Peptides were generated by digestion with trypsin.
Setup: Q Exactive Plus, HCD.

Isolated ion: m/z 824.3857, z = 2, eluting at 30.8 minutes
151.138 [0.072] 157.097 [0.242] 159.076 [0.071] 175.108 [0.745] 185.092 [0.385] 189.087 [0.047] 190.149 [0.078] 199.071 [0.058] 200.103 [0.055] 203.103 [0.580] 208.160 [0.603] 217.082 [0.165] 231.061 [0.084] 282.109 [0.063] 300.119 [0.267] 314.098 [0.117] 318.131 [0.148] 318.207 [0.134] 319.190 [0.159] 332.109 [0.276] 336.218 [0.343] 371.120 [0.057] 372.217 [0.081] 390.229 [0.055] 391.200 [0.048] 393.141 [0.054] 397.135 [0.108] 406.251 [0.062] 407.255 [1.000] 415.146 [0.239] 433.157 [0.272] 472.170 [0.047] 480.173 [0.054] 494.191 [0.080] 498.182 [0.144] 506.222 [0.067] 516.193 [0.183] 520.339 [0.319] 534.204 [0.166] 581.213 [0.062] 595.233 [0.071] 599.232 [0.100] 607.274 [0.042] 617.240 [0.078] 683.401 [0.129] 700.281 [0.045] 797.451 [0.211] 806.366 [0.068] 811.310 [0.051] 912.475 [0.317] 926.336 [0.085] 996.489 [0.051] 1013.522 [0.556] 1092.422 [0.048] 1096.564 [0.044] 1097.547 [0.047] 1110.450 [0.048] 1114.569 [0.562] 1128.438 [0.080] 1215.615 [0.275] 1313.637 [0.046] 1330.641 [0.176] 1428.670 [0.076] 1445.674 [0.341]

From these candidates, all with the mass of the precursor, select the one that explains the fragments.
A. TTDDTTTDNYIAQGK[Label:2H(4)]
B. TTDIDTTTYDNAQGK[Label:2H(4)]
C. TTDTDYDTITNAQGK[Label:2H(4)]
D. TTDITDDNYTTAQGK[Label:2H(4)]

Result: A, TTDDTTTDNYIAQGK[Label:2H(4)].

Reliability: 0.99
Annotated peaks: 151.14 y1+, 208.16 y2+, 336.22 y3+, 407.26 y4+, 520.34 y5+, 683.40 y6+, 797.45 y7+, 912.48 y8+, 1013.52 y9+, 1114.57 y10+, 1215.62 y11+, 1330.64 y12+, 1445.67 y13+, 203.10 b2+, 318.13 b3+, 433.16 b4+, 534.20 b5+, 1128.44 b10+, 190.15 y2-H2O+, 318.21 y3-H2O+, 319.19 y3-NH3+, 390.23 y4-NH3+, 996.49 y9-NH3+, 1096.56 y10-H2O+, 1097.55 y10-NH3+, 185.09 b2-H2O+, 300.12 b3-H2O+, 415.15 b4-H2O+, 516.19 b5-H2O+, 617.24 b6-H2O+, 175.11 a2+, 189.09 int(TD-CO), 199.07 int(TD-H2O), 200.10 int(AQ), 217.08 int(TD), 231.06 int(DD), 314.10 int(TDD-H2O), 332.11 int(TDD), 391.20 int(NYI), 393.14 int(DNY), 494.19 int(TDNY), 506.22 int(DNYI)